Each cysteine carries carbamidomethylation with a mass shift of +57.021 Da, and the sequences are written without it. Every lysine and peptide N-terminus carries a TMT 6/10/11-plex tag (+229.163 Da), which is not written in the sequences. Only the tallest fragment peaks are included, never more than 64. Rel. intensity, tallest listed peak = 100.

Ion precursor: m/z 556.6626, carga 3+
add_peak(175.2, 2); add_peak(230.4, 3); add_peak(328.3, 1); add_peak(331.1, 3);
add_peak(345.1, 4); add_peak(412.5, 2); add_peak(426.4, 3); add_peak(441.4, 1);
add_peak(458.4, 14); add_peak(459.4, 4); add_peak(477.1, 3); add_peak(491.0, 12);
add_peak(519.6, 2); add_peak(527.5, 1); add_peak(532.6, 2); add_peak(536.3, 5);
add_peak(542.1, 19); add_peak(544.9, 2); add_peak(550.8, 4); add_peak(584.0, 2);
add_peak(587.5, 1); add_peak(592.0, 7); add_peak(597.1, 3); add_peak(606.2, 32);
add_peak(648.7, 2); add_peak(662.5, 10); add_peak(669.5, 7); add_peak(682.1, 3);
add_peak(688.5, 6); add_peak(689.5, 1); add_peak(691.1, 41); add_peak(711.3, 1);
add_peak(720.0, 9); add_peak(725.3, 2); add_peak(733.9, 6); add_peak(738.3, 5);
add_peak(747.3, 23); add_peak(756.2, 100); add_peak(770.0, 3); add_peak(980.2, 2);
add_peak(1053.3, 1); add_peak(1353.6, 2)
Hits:
#1 TKYETELGLR | 99%
PTMs: only the fixed ones | Calculated mass: 1666.9660 Da | Share of listed intensity explained: 45% | Bonds covered: 6 of 9 | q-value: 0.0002
Identified fragments: 175.2 y1 | 331.1 b1 | 426.4 b3 2+ | 458.4 y4 | 459.4 y4 13C | 491.0 y8 2+ or b4 2+ | 550.8 p-H2O 3+ | 606.2 b6 2+ | 662.5 b7 2+ | 669.5 y9 2+ | 682.1 b8-H2O 2+ | 691.1 b8 2+ | 747.3 b9 2+

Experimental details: The material is from Homo sapiens. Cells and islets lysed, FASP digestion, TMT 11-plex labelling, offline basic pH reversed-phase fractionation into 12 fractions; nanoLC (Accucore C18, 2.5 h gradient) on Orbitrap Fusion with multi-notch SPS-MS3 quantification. Sample details: run type: fraction series; material: hiPSC-derived pancreatic endocrine cells and adult pancreatic islets (mixed in TMT pool); extract: basic pH reversed-phase peptide fraction. The digestion used trypsin. Run on Orbitrap Fusion, fragmented with CID. Expect fragment mass errors of up to 0.5 m/z.